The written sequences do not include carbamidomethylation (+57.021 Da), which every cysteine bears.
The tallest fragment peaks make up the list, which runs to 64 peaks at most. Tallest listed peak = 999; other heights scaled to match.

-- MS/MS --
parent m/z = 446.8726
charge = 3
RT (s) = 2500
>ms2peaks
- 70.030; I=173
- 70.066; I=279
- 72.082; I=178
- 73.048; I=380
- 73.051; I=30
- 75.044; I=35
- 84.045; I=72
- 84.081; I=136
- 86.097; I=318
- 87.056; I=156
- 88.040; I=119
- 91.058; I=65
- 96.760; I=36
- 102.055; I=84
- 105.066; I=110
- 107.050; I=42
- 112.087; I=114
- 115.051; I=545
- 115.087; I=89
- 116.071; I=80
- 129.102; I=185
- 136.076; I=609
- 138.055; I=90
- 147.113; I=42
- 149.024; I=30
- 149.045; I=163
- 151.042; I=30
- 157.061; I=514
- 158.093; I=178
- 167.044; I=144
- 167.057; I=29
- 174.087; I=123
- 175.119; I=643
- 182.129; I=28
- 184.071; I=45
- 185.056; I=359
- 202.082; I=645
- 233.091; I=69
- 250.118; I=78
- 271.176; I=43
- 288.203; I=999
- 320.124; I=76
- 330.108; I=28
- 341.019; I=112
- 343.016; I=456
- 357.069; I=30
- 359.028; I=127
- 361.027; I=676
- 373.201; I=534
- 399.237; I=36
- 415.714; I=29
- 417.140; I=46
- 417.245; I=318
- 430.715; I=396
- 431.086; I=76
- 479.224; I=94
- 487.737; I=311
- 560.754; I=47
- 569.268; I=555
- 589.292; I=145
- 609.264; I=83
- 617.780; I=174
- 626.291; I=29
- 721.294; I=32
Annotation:
  175.12 y1 +R
  288.20 y2 +I
  417.25 y3 +E
  589.29 y5 +GD
  373.20 y6^2+ +R
  430.72 y7^2+ +D
  487.74 y8^2+ +N
  569.27 y9^2+ +Y
  626.29 y10^2+ +N
  202.08 b2 +SN
  158.09 y1-17
  271.18 y2-17
  399.24 y3-18
  479.22 y8-17^2+
  560.75 y9-17^2+
  617.78 y10-17^2+
  184.07 b2-18
  185.06 b2-17
  174.09 a2
  84.05 E-18 immonium
  86.10 L/I immonium
  87.06 N immonium
  88.04 D immonium
  102.06 E immonium
  112.09 R-17 immonium
  136.08 Y immonium
Interpretation: SNYNDRGDEIR
How sure: 0.99
Elemental formula: C53H83N19O22
Error: -0.0 ppm
Intensity explained: 57%
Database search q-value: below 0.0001
From protein: 60S ribosomal protein L7a (TRIADDRAFT_37190, B3RP05)
Location: 223-233
Measured neutral mass: 1337.596 Da
Residues the ladder does not order: G7-D8

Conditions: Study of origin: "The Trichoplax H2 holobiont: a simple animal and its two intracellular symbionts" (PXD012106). Species: Trichoplax sp. H2. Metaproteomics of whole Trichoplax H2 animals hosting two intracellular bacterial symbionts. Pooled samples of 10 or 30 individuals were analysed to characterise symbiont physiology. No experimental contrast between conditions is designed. Sample details: material: whole animals. Protein cleavage by trypsin. Spectra were recorded on Q Exactive using HCD fragmentation.